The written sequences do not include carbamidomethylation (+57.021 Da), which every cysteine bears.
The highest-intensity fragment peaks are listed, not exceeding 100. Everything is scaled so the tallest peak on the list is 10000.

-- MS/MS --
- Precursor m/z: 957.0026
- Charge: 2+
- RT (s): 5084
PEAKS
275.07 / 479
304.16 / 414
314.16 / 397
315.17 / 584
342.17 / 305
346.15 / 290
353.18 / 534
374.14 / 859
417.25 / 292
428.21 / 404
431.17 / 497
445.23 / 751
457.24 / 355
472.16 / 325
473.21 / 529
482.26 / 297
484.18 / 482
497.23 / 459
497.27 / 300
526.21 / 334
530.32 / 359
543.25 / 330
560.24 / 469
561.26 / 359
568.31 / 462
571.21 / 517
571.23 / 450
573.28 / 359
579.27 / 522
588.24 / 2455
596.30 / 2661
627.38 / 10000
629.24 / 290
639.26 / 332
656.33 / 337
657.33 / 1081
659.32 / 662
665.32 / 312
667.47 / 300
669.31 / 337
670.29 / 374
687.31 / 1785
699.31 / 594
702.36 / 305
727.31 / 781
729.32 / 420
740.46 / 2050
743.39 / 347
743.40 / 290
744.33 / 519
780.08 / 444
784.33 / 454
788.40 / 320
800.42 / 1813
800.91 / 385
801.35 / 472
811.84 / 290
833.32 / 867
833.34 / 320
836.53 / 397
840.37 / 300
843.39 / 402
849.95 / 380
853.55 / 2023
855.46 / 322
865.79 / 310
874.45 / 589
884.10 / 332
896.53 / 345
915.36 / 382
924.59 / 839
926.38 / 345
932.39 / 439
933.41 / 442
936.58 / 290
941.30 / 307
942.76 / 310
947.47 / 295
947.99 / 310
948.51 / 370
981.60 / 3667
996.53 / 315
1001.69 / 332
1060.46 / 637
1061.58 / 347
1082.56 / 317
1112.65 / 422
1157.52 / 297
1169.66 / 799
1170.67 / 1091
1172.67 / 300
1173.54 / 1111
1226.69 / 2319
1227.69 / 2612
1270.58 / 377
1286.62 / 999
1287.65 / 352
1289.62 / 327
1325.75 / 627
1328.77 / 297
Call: DVVNCVGGMGALLPLLER [99%]
Modified residues: only the fixed ones; Formula: C82H141N23O25S2; Calculated mass: 1911.9910 Da; Error: -0.2 ppm; Explained intensity: 61%; Organism: Homo sapiens; Precursor neutral mass: 1911.991 Da; Residues whose order the peaks leave open: D1-V2, E17-R18
Fragment matches:
y2 304.16
y3 417.25
b4 428.21
internal NCVG 431.17
y4 530.32
a5 560.24
b5-NH3 571.21
b5 588.24
y5 627.38
b6-H2O 669.31
b6-NH3 670.29
b6 687.31
b7-NH3 727.31
y6 740.46
y14^2 743.40
b7 744.33
b8-NH3 784.33
y15^2 800.42
b8 801.35
y7-NH3 836.53
y16^2 849.95
y7 853.55
b9-NH3 915.36
y8 924.59
b9 932.39
prec-H2O^2 947.99
y9 981.60
b11 1060.46
y10 1112.65
y11 1169.66
y11 13C 1170.67
b12 1173.54
y12 1226.69
y12 13C 1227.69
b13 1286.62
y13 1325.75

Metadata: Taxonomy: Homo sapiens. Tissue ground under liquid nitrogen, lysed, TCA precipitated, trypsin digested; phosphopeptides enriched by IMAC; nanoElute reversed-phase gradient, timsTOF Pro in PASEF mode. Sample conditions: material: esophagogastric junction tissue. Peptides were produced with trypsin as the protease.